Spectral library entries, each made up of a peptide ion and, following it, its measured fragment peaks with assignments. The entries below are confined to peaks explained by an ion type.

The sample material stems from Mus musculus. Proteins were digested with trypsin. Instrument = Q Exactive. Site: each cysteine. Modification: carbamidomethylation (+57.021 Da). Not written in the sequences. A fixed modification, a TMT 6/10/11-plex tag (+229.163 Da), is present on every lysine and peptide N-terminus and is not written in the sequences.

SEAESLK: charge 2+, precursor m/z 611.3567
230.171 100 cleaved tag
289.209 6 a1
317.203 25 b1
376.276 52 y1
418.252 14 a2
446.246 42 b2
489.288 5 a3
489.361 16 y2
517.283 19 b3
576.393 37 y3
602.354 37 precursor-18^2
618.332 9 a4
646.326 38 b4
705.440 16 y4
715.347 5 b5-18
733.357 24 b5
776.472 31 y5
828.426 6 b6-18
846.441 15 b6
905.514 17 y6
Probability correct: 99%

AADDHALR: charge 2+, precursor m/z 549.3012
110.072 12 imm H
175.119 45 y1
209.103 6 int HA
230.170 21 cleaved tag
301.207 8 b1
370.183 32 b5^2
405.700 22 b6^2
479.272 5 y4-17
487.272 35 b3
496.299 100 y4
540.293 12 precursor-18^2
540.784 13 precursor-17^2
602.299 88 b4
611.324 20 y5
711.358 5 a5
739.357 12 b5
810.385 15 b6
Probability correct: 99%

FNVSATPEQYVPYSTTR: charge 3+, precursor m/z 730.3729
101.072 4 imm Q
136.076 18 imm Y
175.119 15 y1
199.108 11 int TP
227.103 19 int PE
230.171 10 cleaved tag
233.129 4 int PY-28
261.124 3 int PY
264.134 3 int QY-28
292.130 3 int QY
348.156 4 int PYS
355.162 36 int PEQ
362.686 9 y6^2
377.243 3 b1
464.247 7 y4
491.284 10 b2
518.226 7 int PEQY
562.355 4 a3
590.353 13 b3
627.310 6 y5
659.373 6 b4-18
677.383 14 b4
707.341 6 y6-17
720.428 3 a5
724.364 100 y6
748.420 28 b5
821.473 7 a6
823.432 20 y7
831.458 8 b6-18
849.467 62 b6
986.496 18 y8
1075.563 6 b8
1097.531 3 y9-17
1114.555 8 y9
1203.627 7 b9
1340.655 6 y11
1341.657 6 y11+i
Probability correct: 99%

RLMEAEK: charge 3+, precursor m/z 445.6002
102.055 45 imm E
104.053 28 imm M
173.092 10 int EA-28
193.640 29 b1^2
201.088 8 int EA
230.171 81 cleaved tag
244.157 16 y2-18^2
250.181 7 b2^2
315.702 9 b3^2
376.276 100 y1
380.224 58 b4^2
415.744 13 b5^2
439.596 8 precursor-18^3
439.932 13 precursor-18^3+i
466.265 16 y6-18^2
480.262 25 b6^2
482.330 81 b2-17
487.308 15 y2-18
505.320 88 y2
576.357 84 y3
613.370 58 b3-17
687.389 15 y4-18
705.400 27 y4
742.413 49 b4-17
759.437 8 b4
813.451 16 b5-17
830.473 8 b5
836.439 9 y5
949.516 11 y6
959.515 8 b6
Probability correct: 99%

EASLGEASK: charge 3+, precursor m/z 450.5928
102.055 22 imm E
141.066 5 int AS-18
159.077 11 int AS
173.092 2 int EA-28
183.077 2 int EA-18
187.072 28 int GE
201.087 2 int EA
230.170 29 cleaved tag
232.158 9 y2^2
267.676 2 y3^2
331.218 4 a1
351.704 2 y5-18^2
359.212 14 b1
376.276 59 y1
402.256 3 a2
430.250 12 b2
445.297 4 y2-18
463.308 100 y2
489.287 7 a3
499.272 22 b3-18
517.282 60 b3
534.346 44 y3
602.373 8 a4
612.356 8 b4-18
630.367 27 b4
645.376 3 y4-18
663.391 6 y4
687.388 47 b5
702.400 4 y5-18
720.410 8 y5
788.435 7 a6
816.431 26 b6
Probability correct: 99%

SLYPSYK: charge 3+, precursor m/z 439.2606
136.076 98 imm Y
157.097 11 int PS-28
167.082 4 int PS-18
185.093 8 int PS
230.171 30 cleaved tag
270.174 2 y2^2
289.208 4 a1
317.203 33 b1
353.210 3 y4-18^2
362.216 12 y4^2
376.277 67 y1
402.293 20 a2
412.278 7 b2-18
430.287 100 b2
433.259 2 precursor-18^3
539.340 49 y2
565.357 23 a3
593.351 86 b3
608.362 6 y3-18
626.373 47 y3
705.413 10 y4-18
723.425 15 y4
759.425 6 b5-18
777.440 4 b5
Probability correct: 98%